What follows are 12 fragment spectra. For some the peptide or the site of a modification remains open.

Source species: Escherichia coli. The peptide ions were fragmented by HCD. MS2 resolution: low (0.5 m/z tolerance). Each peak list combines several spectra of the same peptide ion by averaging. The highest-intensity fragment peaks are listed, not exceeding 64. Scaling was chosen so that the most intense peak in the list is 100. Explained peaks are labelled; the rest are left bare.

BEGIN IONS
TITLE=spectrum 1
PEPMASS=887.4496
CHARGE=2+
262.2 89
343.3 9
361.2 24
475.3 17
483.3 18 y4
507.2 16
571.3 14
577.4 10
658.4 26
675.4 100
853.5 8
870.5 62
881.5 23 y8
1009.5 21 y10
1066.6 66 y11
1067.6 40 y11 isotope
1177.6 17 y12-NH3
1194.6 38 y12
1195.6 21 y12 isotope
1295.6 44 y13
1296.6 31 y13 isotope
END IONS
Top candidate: FAFLTQGGAAPETPNPR
Reliability: probable, 90%
Could also be: none close
Calculated monoisotopic mass: 1772.8846 Da | Bonds covered: 6 of 16

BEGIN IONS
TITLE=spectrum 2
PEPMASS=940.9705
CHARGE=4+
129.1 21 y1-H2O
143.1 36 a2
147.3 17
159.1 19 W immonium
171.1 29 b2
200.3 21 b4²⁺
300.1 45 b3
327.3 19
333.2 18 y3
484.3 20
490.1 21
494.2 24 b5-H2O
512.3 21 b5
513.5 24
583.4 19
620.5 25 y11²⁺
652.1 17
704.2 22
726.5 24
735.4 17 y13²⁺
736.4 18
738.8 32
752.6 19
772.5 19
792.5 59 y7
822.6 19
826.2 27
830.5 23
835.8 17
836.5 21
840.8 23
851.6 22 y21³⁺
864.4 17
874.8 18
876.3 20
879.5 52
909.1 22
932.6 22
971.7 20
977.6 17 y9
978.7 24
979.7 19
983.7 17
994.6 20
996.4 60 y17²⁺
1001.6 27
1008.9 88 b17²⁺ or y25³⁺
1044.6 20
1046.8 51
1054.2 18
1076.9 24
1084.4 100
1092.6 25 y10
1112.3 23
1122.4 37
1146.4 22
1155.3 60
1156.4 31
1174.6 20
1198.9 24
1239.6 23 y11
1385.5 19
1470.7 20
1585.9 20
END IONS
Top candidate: GIEVLLLSDRIDEWMMNYLTEFDGKPFQSVSK
Reliability: probable, 90%
Could also be: none close
Calculated monoisotopic mass: 3759.8528 Da | Bonds covered: 12 of 31

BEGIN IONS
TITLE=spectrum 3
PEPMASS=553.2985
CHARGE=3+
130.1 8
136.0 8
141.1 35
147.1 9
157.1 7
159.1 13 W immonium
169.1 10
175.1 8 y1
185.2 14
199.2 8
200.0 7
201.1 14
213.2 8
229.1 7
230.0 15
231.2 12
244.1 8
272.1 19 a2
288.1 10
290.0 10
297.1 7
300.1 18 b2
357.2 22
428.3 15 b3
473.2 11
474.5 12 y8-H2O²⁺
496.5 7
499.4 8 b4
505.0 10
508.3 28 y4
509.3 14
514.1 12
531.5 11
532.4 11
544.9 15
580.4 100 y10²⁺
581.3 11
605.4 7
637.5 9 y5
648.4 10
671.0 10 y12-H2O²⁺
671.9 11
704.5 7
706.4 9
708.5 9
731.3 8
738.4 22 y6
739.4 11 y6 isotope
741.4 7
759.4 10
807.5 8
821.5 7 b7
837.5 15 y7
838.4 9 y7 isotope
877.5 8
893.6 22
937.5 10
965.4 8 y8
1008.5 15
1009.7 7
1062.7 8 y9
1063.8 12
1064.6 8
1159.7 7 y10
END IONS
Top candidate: IWQAPPQVTEPVHR
Reliability: secure, 99%
Could also be: none close
Calculated monoisotopic mass: 1656.8736 Da | Bonds covered: 10 of 13

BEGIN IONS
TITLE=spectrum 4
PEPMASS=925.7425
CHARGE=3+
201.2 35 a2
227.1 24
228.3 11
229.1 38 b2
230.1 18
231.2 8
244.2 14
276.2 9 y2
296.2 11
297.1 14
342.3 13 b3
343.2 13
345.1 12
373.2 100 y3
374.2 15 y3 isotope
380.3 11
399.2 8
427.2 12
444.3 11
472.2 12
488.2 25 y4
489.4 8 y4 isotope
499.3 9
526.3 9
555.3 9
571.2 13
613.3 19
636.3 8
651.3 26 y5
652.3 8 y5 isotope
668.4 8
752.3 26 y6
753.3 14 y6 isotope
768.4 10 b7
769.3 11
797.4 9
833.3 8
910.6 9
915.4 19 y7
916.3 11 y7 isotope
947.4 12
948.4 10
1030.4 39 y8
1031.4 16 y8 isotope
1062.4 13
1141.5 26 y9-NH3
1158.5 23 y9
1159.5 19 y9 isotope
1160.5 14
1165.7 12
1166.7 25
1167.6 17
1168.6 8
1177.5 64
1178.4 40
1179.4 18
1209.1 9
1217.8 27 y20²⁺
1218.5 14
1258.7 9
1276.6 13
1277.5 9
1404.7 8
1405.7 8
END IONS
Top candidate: N[Deamidated]LIPPTMWGYNDDVQDYTYDPEK
Reliability: secure, 98%
Could also be: none close
Calculated monoisotopic mass: 2774.2058 Da | Bonds covered: 11 of 22

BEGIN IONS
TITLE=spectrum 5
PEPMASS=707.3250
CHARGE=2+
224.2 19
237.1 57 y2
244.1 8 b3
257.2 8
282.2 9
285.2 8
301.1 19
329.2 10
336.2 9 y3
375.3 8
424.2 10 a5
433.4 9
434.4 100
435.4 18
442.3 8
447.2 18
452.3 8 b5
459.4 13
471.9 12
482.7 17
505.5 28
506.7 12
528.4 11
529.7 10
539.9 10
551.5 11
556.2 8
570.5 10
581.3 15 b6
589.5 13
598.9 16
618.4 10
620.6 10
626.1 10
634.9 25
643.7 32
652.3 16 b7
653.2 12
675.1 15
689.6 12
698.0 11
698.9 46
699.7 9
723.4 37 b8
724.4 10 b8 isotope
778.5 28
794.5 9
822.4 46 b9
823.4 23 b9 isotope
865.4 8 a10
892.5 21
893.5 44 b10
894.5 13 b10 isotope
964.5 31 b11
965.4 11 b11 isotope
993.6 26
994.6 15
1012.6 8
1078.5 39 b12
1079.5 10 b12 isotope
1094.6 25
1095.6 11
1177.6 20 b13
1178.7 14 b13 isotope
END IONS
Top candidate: GDAAHEAAVAANVAM[Oxidation]
Reliability: secure, 99%
Could also be: none close
Calculated monoisotopic mass: 1412.6354 Da | Bonds covered: 10 of 14

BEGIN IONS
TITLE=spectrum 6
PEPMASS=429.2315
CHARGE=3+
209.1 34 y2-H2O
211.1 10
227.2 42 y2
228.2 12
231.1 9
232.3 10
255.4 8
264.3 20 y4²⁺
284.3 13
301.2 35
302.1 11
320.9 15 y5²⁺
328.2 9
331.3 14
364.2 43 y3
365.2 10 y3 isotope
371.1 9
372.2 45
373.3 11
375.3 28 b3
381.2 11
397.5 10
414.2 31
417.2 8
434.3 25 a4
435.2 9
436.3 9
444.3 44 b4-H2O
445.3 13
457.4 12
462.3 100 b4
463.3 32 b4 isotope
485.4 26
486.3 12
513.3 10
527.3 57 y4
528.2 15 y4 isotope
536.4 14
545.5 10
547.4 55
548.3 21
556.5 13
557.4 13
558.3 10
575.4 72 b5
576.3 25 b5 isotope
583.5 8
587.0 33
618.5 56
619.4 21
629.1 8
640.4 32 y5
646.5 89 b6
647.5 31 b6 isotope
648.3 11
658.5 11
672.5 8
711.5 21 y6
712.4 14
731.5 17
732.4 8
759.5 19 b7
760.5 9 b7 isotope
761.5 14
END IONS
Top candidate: RAFSLAIYHAH
Reliability: secure, 99%
Could also be: none close
Calculated monoisotopic mass: 1284.6727 Da | Bonds covered: 7 of 10

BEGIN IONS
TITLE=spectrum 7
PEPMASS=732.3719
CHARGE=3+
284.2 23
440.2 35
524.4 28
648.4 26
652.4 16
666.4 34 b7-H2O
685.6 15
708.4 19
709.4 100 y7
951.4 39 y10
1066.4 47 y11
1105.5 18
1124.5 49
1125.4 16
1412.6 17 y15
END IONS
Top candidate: IITIGSVVGTMGN[Deamidated]GGQAN[Deamidated]YAAAK
Reliability: uncertain, 60%
Could also be: none close

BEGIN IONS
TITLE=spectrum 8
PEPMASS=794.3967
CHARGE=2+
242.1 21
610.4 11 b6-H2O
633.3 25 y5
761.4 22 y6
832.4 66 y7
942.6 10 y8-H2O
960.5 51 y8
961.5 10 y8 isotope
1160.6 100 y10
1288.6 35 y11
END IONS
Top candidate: N[Deamidated]AIQSLQAQIDEEK
Reliability: probable, 90%
Could also be: none close
Calculated monoisotopic mass: 1586.7788 Da | Bonds covered: 6 of 13

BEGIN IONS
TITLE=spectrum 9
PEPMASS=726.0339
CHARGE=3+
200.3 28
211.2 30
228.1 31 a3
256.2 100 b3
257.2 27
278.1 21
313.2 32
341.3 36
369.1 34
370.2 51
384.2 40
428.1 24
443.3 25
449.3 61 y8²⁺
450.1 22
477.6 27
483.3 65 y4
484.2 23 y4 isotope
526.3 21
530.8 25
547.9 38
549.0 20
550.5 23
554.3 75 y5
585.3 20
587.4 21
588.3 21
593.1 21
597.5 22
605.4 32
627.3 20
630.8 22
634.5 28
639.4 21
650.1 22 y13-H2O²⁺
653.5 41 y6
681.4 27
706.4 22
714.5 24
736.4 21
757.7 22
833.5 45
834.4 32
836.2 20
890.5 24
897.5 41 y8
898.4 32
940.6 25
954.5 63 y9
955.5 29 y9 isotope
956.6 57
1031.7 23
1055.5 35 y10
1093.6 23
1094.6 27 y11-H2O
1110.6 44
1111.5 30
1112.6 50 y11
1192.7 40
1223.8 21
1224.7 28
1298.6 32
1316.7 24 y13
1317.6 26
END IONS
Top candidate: AAILGAESFGFGTGPM[Oxidation]VAL[Label:13C(6)]GC[Carbamidomethyl]K
Reliability: probable, 90%
Could also be: none close
Calculated monoisotopic mass: 2175.0800 Da | Bonds covered: 9 of 21

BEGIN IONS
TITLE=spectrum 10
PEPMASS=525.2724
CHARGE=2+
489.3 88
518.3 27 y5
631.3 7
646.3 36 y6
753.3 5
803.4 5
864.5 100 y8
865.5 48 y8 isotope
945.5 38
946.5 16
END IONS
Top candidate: NAAFQNAVSK
Reliability: probable, 90%
Could also be: none close
Calculated monoisotopic mass: 1048.5302 Da | Bonds covered: 3 of 9

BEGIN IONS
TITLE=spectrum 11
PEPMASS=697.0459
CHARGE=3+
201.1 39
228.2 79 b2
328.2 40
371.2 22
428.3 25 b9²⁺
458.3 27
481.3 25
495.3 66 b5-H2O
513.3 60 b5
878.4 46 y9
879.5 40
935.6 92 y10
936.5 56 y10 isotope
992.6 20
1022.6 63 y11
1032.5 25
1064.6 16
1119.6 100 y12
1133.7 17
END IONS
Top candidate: INALTIAGTDPSGGAGIQADL[Label:13C(6)]K
Reliability: probable, 90%
Could also be: none close
Calculated monoisotopic mass: 2088.1158 Da | Bonds covered: 7 of 21

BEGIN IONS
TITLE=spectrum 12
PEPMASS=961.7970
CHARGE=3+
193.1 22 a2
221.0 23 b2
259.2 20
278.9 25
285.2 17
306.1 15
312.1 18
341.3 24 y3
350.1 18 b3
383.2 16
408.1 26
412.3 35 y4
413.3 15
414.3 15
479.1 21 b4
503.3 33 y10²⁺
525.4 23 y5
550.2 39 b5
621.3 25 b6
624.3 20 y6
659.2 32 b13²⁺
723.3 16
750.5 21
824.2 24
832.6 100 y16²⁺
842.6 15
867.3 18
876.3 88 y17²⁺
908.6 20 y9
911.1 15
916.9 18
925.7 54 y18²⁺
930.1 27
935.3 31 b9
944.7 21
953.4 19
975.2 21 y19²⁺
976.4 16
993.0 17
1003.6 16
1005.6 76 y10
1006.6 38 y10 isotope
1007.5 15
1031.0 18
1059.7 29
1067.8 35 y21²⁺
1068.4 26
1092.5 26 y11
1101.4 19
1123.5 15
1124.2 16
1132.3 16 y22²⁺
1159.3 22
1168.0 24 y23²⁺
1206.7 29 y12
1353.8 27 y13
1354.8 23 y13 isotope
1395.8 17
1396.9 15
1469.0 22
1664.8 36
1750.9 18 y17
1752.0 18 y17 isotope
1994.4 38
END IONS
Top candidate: AC[Methylthio]EEAAEGQVVSPVNFNSPGQVVIAGHK
Reliability: secure, 99%
Could also be: none close
Calculated monoisotopic mass: 2882.3691 Da | Bonds covered: 20 of 27